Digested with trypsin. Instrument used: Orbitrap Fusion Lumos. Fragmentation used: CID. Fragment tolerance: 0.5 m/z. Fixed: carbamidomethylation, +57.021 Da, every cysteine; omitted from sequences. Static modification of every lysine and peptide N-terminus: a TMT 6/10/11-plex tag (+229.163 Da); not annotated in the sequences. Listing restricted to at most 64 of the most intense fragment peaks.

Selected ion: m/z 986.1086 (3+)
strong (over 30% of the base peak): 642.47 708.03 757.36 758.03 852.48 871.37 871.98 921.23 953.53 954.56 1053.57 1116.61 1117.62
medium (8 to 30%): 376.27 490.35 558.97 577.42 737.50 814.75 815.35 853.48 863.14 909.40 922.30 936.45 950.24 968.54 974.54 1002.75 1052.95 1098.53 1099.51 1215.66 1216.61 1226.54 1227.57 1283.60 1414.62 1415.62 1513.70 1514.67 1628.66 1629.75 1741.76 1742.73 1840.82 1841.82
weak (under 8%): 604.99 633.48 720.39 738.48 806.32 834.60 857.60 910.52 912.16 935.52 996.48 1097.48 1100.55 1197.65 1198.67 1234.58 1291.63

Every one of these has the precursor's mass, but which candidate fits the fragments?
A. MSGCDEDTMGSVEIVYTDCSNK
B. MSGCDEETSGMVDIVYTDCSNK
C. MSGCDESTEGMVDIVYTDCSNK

Choice C (MSGCDESTEGMVDIVYTDCSNK).

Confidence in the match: 99%
Matched peaks:
  376.27 y1
  490.35 y2
  558.97 y7++
  577.42 y3
  642.47 b10++
  708.03 b11++
  720.39 y4-NH3
  737.50 y4
  738.48 y4 isotope
  757.36 b12++
  814.75 b13++
  834.60 y5-H2O
  852.48 y5
  853.48 y5 isotope
  871.37 b14++
  909.40 b6
  910.52 b6 isotope
  912.16 b15-H2O++
  921.23 b15++
  935.52 y6-H2O
  936.45 y6-NH3
  953.53 y6
  954.56 y6 isotope
  968.54 a7
  996.48 b7
  1002.75 b16++
  1052.95 b17++
  1097.48 b8
  1098.53 y7-H2O
  1099.51 y7-H2O isotope
  1116.61 y7
  1117.62 y7 isotope
  1197.65 y8-H2O
  1198.67 y8-NH3
  1215.66 y8
  1216.61 y8 isotope
  1226.54 b9
  1227.57 b9 isotope
  1283.60 b10
  1414.62 b11
  1415.62 b11 isotope
  1513.70 b12
  1628.66 b13
  1629.75 b13 isotope
  1741.76 b14
  1742.73 b14 isotope
  1840.82 b15